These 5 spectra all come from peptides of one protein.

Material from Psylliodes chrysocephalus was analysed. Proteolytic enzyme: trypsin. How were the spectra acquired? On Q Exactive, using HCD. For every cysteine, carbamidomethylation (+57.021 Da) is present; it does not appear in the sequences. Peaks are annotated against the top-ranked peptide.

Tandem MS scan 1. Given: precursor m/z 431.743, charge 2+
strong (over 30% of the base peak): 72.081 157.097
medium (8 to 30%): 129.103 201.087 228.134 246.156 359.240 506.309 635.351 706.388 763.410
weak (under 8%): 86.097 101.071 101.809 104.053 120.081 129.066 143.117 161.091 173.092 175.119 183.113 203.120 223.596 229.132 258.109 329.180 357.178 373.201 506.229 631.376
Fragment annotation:
  175.12 y1
  246.16 y2
  359.24 y3
  506.31 y4
  635.35 y5
  706.39 y6
  763.41 y7
  157.10 b2
  228.13 b3
  357.18 b4
  229.13 y2-17
  373.20 y7-18^2
  129.10 a2
  329.18 a4
  101.07 int. GA-28
  129.07 int. GA
  173.09 int. AE-28
  201.09 int. AE
  258.11 int. GAE
  72.08 imm. V
  86.10 imm. L/I
  120.08 imm. F
Rank 1: VGAEFLAR
Estimated confidence: 99%

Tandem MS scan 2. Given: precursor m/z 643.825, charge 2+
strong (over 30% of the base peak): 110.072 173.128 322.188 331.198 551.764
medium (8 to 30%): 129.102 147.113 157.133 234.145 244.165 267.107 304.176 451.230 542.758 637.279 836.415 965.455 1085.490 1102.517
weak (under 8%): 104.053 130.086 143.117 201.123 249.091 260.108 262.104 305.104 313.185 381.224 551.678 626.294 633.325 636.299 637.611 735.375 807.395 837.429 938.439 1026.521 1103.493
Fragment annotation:
  147.11 y1
  234.15 y2
  331.20 y3
  636.30 y6
  735.38 y7
  836.42 y8
  965.46 y9
  1102.52 y10
  551.76 y10^2
  322.19 b3
  451.23 b4
  129.10 y1-18
  130.09 y1-17
  313.19 y3-18
  1085.49 y10-17
  542.76 y10-18^2
  304.18 b3-18
  633.33 b6-18
  807.40 b8-18
  938.44 b9-18
  157.13 a2
  173.13 int. TV-28
  201.12 int. TV
  267.11 int. HE
  104.05 imm. M
  110.07 imm. H
Rank 1: AIHETVSSMPSK
Estimated confidence: 99%

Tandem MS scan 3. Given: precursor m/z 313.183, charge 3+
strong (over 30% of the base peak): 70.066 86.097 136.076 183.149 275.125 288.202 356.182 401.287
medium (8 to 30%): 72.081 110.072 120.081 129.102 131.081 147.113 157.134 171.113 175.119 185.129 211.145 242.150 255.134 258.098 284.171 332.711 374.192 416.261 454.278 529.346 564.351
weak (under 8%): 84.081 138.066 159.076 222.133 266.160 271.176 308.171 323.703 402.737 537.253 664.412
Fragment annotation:
  175.12 y1
  288.20 y2
  401.29 y3
  564.35 y4
  275.13 b2
  138.07 b2^2
  374.19 b3
  537.25 b4
  271.18 y2-17
  323.70 y5-17^2
  356.18 b3-18
  72.08 imm. V
  86.10 imm. L/I
  110.07 imm. H
  136.08 imm. Y
Rank 1: HHVYLLR
Estimated confidence: 99%

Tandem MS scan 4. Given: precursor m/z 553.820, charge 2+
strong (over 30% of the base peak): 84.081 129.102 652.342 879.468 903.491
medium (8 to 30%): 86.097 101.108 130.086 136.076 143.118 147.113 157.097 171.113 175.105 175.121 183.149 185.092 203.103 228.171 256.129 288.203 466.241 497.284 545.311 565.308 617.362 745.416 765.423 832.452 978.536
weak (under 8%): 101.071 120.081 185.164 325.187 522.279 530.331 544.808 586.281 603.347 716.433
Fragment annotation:
  175.12 y1
  466.24 y4
  565.31 y5
  652.34 y6
  765.42 y7
  879.47 y8
  978.54 y9
  228.17 b2
  325.19 b3-17
  101.11 a1
  545.31 p-17^2
  84.08 imm. K-17
  86.10 imm. L/I
  136.08 imm. Y
Rank 1: KVNLSVGAYR
Estimated confidence: 99%

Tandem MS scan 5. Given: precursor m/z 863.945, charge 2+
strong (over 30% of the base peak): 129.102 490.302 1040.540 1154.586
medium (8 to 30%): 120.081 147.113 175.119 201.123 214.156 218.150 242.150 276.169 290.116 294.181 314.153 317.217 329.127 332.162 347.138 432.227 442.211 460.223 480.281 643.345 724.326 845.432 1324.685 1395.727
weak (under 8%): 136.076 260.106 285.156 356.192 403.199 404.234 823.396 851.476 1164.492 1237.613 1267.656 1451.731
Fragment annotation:
  147.11 y1
  218.15 y2
  317.22 y3
  480.28 y4
  643.35 y5
  1040.54 y9
  1154.59 y10
  1267.66 y11
  1324.69 y12
  1395.73 y13
  201.12 b2
  332.16 b3
  403.20 b4
  460.22 b5
  129.10 y1-18
  314.15 b3-18
  442.21 b5-18
  432.23 a5
  242.15 int. AGL
  260.11 int. MAG
  285.16 int. GLN
  290.12 int. SMA
  347.14 int. SMAG
  356.19 int. AGLN
  724.33 int. PSNVYY
  136.08 imm. Y
Rank 1: ISMAGLNPSNVYYVAK
Estimated confidence: 99%

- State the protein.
  Aspartate aminotransferase (PSYICH_LOCUS5373, A0A9P0CRM2).

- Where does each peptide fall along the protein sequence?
  KVNLSVGAYR (30-39), VGAEFLAR (112-119), HHVYLLR (370-376), ISMAGLNPSNVYYVAK (380-395), AIHETVSSMPSK (396-407).

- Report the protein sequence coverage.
  The sequence coverage is 53 of 408 residues, equal to 13%.